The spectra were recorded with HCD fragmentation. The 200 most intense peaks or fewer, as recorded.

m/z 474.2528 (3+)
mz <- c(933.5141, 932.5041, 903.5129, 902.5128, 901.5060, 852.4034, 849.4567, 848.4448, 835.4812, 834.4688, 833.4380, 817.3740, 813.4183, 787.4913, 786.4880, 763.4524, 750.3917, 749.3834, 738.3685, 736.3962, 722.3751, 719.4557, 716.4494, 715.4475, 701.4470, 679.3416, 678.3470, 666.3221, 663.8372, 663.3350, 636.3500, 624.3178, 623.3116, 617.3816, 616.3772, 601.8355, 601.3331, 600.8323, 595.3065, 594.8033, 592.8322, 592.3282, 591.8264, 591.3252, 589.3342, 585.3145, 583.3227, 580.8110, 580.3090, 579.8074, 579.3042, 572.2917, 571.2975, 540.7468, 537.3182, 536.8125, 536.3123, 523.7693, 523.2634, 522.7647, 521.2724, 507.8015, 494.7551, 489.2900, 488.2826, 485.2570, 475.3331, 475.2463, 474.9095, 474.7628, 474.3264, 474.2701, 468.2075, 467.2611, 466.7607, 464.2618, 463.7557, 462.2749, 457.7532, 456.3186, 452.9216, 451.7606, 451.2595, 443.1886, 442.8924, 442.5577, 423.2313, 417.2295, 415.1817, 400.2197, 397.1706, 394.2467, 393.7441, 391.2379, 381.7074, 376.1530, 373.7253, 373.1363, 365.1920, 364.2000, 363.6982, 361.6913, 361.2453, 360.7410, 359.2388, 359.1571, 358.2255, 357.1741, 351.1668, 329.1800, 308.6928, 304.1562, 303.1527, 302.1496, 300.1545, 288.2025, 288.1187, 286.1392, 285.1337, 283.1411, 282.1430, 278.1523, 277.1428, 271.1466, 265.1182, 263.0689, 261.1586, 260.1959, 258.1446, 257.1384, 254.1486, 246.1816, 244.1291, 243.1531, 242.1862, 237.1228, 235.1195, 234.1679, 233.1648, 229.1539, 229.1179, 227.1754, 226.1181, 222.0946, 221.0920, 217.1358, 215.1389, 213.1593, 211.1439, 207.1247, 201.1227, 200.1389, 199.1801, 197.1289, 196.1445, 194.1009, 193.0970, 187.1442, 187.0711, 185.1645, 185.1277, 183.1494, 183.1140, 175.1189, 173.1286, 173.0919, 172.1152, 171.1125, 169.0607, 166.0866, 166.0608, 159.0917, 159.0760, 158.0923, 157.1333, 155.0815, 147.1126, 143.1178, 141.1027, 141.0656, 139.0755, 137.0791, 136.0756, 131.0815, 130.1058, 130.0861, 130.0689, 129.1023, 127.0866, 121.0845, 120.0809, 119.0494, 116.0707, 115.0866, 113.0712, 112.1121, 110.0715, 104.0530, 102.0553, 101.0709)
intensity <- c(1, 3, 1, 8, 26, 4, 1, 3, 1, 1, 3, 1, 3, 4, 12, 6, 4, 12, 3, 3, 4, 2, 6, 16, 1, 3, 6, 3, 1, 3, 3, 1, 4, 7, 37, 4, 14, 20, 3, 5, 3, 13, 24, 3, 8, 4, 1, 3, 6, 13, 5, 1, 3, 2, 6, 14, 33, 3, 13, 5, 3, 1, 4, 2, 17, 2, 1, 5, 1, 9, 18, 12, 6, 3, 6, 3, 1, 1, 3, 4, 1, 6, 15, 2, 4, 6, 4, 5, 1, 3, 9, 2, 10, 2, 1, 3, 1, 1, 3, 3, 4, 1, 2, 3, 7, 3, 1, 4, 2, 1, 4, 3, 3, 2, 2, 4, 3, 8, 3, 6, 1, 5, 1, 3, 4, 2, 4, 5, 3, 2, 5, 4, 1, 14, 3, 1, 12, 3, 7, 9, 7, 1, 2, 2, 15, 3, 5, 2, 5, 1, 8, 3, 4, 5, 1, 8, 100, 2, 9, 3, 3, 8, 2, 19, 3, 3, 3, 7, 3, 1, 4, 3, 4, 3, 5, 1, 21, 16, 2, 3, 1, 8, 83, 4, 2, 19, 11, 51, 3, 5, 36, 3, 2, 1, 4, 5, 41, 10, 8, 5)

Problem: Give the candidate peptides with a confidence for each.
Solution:
1. GYEGIDAVKEALR	firm

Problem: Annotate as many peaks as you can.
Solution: imm E at 102.06; imm Y at 136.08; imm Y M+1 at 137.08; GI-CO internal at 143.12; AL-CO internal at 157.13; y1-NH3 at 158.09; EG-CO internal at 159.08; EG-H2O internal at 169.06; GI internal at 171.11; y1 at 175.12; AL internal at 185.13; EG internal at 187.07; a2 at 193.10; a2 M+1 at 194.10; ID-CO internal at 201.12; b2 at 221.09; b2 M+1 at 222.09; ID internal at 229.12; KE internal at 258.14; EGI-H2O internal at 282.14; GID internal at 286.14; y2 at 288.20; EGI internal at 300.15; y5++ at 308.69; KEA internal at 329.18; GIDA internal at 357.17; y6++ at 358.23; y3 at 359.24; y7++ at 393.74; y7++ M+1 at 394.25; EGID internal at 415.18; y8++ at 451.26; y8++ M+1 at 451.76; y4 at 488.28; y4 M+1 at 489.29; y9++ at 507.80; y10++ at 536.31; y10++ M+1 at 536.81; y10++ M+2 at 537.32; y11-H2O++ at 591.83; y11-H2O++ M+1 at 592.33; y11-H2O++ M+2 at 592.83; y11++ at 600.83; y11++ M+1 at 601.33; y11++ M+2 at 601.84; y5 at 616.38; y5 M+1 at 617.38; y6 at 715.45; y6 M+1 at 716.45; y7 at 786.49; y7 M+1 at 787.49; y8 at 901.51; y8 M+1 at 902.51; y8 M+2 at 903.51

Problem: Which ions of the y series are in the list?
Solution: y1, y2, y3, y4, y5, y6, y7, y8, y9, y10 and y11.

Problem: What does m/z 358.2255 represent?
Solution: Ion y6++ is the peak at m/z 358.2255: the last 6 residues (VKEALR), charge 2+.

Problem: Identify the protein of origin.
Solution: Eukaryotic translation initiation factor 2 subunit 1 (EIF2S1, P05198), residues 201 to 213.